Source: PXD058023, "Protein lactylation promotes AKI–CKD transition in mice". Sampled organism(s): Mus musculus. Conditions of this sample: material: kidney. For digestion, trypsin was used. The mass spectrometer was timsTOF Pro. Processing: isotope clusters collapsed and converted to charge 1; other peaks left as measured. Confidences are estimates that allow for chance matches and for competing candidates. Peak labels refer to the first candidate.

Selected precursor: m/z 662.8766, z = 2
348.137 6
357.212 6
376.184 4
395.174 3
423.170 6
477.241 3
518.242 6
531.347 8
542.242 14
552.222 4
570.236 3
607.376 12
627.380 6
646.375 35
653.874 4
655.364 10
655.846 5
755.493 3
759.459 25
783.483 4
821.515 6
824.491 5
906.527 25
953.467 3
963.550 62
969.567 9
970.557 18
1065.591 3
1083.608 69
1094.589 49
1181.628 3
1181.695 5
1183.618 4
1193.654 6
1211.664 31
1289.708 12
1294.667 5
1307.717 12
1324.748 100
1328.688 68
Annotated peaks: 607.376 = y5; 821.515 = y6 +K[hydroxyisobutyryl]; 1083.608 = y8 +DF; 1211.664 = y9 +Q; 1065.591 = y8-H2O; 1193.654 = y9-H2O; 653.874 = parent-H2O²⁺; 1324.748 = parent
Possible sequences:
#1 LQDFK[hydroxyisobutyryl]SFLLK [30%]
#2 LQDFKSFLLK[hydroxyisobutyryl] [5%]
#3 something unlisted [65%]